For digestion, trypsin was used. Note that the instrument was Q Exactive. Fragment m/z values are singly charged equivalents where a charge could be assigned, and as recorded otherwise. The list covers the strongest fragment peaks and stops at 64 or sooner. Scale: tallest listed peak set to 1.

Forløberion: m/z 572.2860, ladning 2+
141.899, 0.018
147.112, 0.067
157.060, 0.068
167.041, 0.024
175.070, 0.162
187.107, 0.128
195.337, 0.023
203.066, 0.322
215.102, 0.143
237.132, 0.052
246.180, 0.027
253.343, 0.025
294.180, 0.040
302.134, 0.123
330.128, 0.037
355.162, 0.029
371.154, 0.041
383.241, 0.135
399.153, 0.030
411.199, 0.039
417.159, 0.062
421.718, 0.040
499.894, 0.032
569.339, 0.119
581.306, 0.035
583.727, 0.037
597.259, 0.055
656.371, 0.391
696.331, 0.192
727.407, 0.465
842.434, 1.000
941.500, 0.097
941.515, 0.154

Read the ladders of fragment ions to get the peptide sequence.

Precursor record: m/z 572.2860 | charge 2+ | neutral mass 1142.557 Da.

y series, reading in from the C-terminus, initial value water plus a proton (19.018):
y1 147.112: +128.094 = K
y2 246.180: +99.068 = V
y3 383.241: +137.061 = H
y(n) 569.339: +186.098 = possibly W, or S + V
y(n) 656.371: +87.032 = S
y(n) 727.407: +71.036 = A
y(n) 842.434: +115.027 = D
y(n) 941.500: +99.066 = V
Going from the last y ion to the whole peptide (MH+): 202.06 = possibly A + M, or C + V, or D + S

b ladder as read from the N-terminus, with a proton (1.007) as the base:
b2 203.066: +202.059 = possibly A + M, or C + V, or D + S
b3 302.134: +99.068 = V
b4 417.159: +115.025 = D

That gives {202.059}VDAS{186.098}HVK; these steps do not settle the rest.

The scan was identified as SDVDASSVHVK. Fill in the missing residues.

The gap of 202.059 is SD, calculated 202.059.
The gap of 186.098 is SV, calculated 186.100.
Peptide mass: 1142.557 Da (calculated).

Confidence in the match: 99%
Fragment assignments:
147.11 y1
175.07 a2
187.11 int(SV)
203.07 b2
215.10 int(DV)
237.13 int(VH)
246.18 y2
302.13 b3
330.13 int(DVD)
383.24 y3
399.15 b4-H2O
411.20 int(SSVH)
417.16 b4
421.72 y8++
569.34 y5
656.37 y6
727.41 y7
842.43 y8
941.50 y9